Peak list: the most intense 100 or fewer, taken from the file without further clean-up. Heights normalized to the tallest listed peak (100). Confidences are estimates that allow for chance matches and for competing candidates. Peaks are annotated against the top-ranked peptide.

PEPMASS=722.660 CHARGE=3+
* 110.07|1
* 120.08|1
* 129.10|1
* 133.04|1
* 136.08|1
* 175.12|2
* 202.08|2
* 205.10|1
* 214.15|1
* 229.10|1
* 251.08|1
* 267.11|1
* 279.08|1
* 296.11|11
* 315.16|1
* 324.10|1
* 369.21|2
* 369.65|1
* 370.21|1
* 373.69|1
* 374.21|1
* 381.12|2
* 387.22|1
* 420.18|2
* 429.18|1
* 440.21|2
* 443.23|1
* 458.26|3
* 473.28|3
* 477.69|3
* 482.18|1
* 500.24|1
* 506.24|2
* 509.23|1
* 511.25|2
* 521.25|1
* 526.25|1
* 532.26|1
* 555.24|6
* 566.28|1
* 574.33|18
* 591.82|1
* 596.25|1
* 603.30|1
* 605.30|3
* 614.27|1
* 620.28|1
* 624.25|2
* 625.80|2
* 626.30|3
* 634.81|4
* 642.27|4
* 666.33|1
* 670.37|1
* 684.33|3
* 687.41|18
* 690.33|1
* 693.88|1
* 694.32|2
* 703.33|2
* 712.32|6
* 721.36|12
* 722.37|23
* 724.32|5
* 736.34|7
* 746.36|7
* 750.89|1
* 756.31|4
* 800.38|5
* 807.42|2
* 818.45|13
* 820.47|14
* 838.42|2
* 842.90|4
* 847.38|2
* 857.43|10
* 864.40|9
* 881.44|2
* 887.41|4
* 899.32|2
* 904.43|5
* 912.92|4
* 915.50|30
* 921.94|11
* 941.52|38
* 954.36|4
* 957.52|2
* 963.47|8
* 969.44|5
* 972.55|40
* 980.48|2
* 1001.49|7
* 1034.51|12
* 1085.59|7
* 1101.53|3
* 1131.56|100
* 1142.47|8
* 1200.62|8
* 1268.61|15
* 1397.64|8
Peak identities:
- 110.07: imm(H)
- 133.04: a1
- 136.08: imm(Y)
- 175.12: y1
- 296.11: a2
- 324.10: b2
- 381.12: b3
- 506.24: y4
- 566.28: y10 2+
- 605.30: y5
- 625.80: y11-H2O 2+
- 626.30: y11-NH3 2+
- 634.81: y11 2+
- 690.33: y12-H2O 2+
- 736.34: y6
- 842.90: y15 2+
- 847.38: y7-NH3
- 864.40: y7
- 921.94: y17 2+
- 963.47: y8
- 1034.51: y9
- 1131.56: y10
- 1268.61: y11
- 1397.64: y12
Match: C(cam)YGTSSLEHPAVQMVAMER - 99%
Formula: C90H144N26O30S3 | Calculated mass: 2164.9704 Da | Intensity explained: 36% | Backbone bonds with an ion: 13 of 18 | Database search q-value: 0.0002 | Source protein: sulfate adenylyltransferase (PPAR00522_LOCUS951, A0A7S0UMV0) | Observed mass: 2164.958 Da | Stretches of unproven order: C1-Y2, S5-L7, A16-E18

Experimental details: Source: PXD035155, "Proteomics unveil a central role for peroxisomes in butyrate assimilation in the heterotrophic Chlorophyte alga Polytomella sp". Biological source: Polytomella sp. SAG 198.80. Conditions of this sample: strain: SAG 198.80; material: cells; medium: HBP medium with butyrate (1 gC/L); time: exponential growth phase. The digest was prepared with trypsin. MS used: Q Exactive HF.